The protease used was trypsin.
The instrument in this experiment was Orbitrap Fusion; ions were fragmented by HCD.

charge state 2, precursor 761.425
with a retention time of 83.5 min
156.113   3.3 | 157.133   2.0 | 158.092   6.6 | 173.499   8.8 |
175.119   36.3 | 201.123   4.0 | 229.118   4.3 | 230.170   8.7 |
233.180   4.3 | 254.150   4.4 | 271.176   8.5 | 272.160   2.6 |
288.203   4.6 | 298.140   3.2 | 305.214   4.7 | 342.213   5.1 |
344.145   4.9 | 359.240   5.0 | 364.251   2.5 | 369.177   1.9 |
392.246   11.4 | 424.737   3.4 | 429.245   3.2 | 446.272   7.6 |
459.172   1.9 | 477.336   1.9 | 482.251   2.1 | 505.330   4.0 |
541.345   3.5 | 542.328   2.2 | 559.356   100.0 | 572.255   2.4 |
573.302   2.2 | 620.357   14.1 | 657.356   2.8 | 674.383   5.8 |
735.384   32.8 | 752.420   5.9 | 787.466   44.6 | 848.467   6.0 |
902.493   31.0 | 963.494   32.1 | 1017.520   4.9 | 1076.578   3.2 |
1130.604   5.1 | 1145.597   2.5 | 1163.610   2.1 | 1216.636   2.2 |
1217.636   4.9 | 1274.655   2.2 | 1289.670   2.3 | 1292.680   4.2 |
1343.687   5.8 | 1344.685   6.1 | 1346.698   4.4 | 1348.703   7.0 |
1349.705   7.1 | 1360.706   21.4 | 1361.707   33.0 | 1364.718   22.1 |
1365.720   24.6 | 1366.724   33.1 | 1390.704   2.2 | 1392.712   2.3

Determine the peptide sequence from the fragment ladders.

Precursor m/z 761.425, charge 2+, neutral mass 1520.835 Da.

The y-ion series, read from the C-terminus, with a start of 19.018 (water plus a proton):
y1 175.119: +156.101 = R
y2 288.203: +113.084 = L/I
y3 359.240: +71.037 = A
y4 446.272: +87.032 = S
y5 559.356: +113.084 = L/I
y6 674.383: +115.027 = D
y7 787.466: +113.083 = L/I
y8 902.493: +115.027 = D
y9 1017.520: +115.027 = D
y10 1130.604: +113.084 = L/I
Going from the last y ion to the whole peptide (MH+): 391.24 = S with the terminal +304.21

b ions, from the N-terminus, starting at a proton (1.007):
b1 392.246: +391.239 = S with the terminal +304.21
b2 505.330: +113.084 = L/I
b3 620.357: +115.027 = D
b4 735.384: +115.027 = D
b5 848.467: +113.083 = L/I
b6 963.494: +115.027 = D
b7 1076.578: +113.084 = L/I
b8 1163.610: +87.032 = S
From the last b ion up to MH+ less water: 340.22 = a gap (residues unknown)

The matched peptide is [TMTpro]-SLDDIDLSALR, calculated mass 1520.837 Da. The steps do not tell L from I, so the letters chosen there are not shown by the ladders.

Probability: 99%
Peak annotations:
158.092	y1-17
175.119	y1
201.123	int LS
229.118	int LD
254.150	int LSA-18
271.176	y2-17
272.160	int LSA
288.203	y2
305.214	tag ion
342.213	y3-17
344.145	int LDD
359.240	y3
364.251	a1
392.246	b1
429.245	y4-17
446.272	y4
459.172	int DDID
477.336	a2
505.330	b2
541.345	y5-18
542.328	y5-17
559.356	y5
620.357	b3
657.356	y6-17
674.383	y6
735.384	b4
752.420	parent-18(2+)
787.466	y7
848.467	b5
902.493	y8
963.494	b6
1017.520	y9
1076.578	b7
1130.604	y10
1145.597	b8-18
1163.610	b8
1216.636	b9-18